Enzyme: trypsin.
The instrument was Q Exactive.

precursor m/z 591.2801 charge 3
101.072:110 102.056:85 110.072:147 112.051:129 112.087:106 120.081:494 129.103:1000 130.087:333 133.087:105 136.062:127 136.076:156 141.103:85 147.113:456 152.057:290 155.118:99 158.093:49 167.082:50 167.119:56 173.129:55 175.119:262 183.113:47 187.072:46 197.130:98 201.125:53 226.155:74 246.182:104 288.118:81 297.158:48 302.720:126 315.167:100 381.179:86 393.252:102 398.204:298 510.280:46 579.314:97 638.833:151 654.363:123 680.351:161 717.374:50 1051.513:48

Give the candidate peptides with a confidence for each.
KADT[Phospho]PKDQQTGEFVK (99%)

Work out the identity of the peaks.
* 129.103 = y(1)-H2O
* 120.081 = imm(F)
* 147.113 = y(1)
* 130.087 = y(1)-NH3
* 398.204 = b(4)-H3PO4
* 638.833 = y(11)++
* 101.072 = imm(Q)
* 246.182 = y(2)
* 393.252 = y(3)
* 315.167 = b(3)
* 197.130 = y(3)++
* 579.314 = y(5)
* 102.056 = imm(E)
* 288.118 = b(5)-H2O++
* 226.155 = internal PK
* 1051.513 = y(9)
* 297.158 = b(3)-H2O
* 183.113 = b(2)-NH3
* 187.072 = internal AD

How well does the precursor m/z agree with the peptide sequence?
Calc. m/z 591.2803, error -0.3 ppm.

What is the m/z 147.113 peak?
That peak, m/z 147.113, is y(1): the last residue (K), charge 1+.